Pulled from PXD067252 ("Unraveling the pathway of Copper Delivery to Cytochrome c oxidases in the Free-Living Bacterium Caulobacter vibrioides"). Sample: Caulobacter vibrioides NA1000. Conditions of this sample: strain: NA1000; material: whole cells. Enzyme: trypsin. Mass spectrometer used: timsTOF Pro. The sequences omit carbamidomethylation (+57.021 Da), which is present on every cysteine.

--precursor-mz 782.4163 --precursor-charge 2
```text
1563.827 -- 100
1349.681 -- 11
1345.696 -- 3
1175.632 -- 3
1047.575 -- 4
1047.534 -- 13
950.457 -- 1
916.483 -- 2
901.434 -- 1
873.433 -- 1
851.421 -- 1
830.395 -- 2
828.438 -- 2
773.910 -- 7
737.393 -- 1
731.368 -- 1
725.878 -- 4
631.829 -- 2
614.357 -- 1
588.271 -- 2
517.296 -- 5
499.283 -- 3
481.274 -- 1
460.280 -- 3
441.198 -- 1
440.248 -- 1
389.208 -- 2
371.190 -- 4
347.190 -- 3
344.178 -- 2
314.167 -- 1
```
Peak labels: {"347.190": "y3", "460.280": "y4", "851.421": "y7", "1047.534": "y9", "1175.632": "y10", "631.829": "y11^2", "1349.681": "y12", "725.878": "y13^2", "389.208": "b4", "517.296": "b5", "614.357": "b6", "828.438": "b8", "371.190": "b4-H2O", "499.283": "b5-H2O", "773.910": "parent-NH3^2", "1563.827": "parent", "440.248": "int(KPVD)", "441.198": "int(PVDE)"}
Match: LTSSKPVDEFLEAK (99%)
Intensity explained: 88% | Bonds covered: 10 of 13 | Protein match: 5-methyltetrahydropteroyltriglutamate--homocysteine methyltransferase (metE, Q9AAW1) | Taxon: Caulobacter vibrioides | Neutral mass: 1562.818 Da | Order not fixed by the main ion series: E9-F10, E12-K14